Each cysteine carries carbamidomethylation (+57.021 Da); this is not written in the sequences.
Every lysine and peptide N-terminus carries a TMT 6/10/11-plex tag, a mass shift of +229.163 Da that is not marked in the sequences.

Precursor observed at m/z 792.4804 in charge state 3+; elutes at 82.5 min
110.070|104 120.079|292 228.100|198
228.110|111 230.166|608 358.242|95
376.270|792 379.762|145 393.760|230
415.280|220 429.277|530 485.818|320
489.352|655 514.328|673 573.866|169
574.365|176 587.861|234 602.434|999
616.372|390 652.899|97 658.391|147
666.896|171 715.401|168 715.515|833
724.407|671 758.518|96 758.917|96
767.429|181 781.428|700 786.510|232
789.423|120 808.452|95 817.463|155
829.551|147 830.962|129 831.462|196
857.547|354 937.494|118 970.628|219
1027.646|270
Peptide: KAGAALGFGTDNVILIK [0.99]
PTMs: only the fixed ones
Chemical formula: C101[13C]12H190N23[15N]3O28
Error: -15.3 ppm
Share of listed intensity explained: 82%
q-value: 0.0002
Taxon: Mus musculus
Order taken from the database: K1-G3
Matched peaks: 120.079 [immonium F], 230.166 [cleaved tag], 358.242 [b3^2+], 376.270 [y1], 393.760 [b4^2+], 429.277 [b5^2+], 485.818 [b6^2+], 489.352 [y2], 514.328 [b7^2+], 587.861 [b8^2+], 602.434 [y3], 616.372 [b9^2+], 666.896 [b10^2+], 715.401 [b11-18^2+], 715.515 [y4], 724.407 [b11^2+], 758.518 [a4], 781.428 [b12^2+], 786.510 [b4], 829.551 [a5], 830.962 [b13^2+], 831.462 [b13^2+ 13C], 857.547 [b5], 970.628 [b6], 1027.646 [b7]

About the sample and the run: Sample origin: Mus musculus. Experimental condition: run type: fraction series; material: striatum; mixed conditions: vehicle + L-dopa and sitagliptin + L-dopa; fraction: fraction 03. For digestion, trypsin was used. Run on Orbitrap Exploris 240, fragmented with HCD.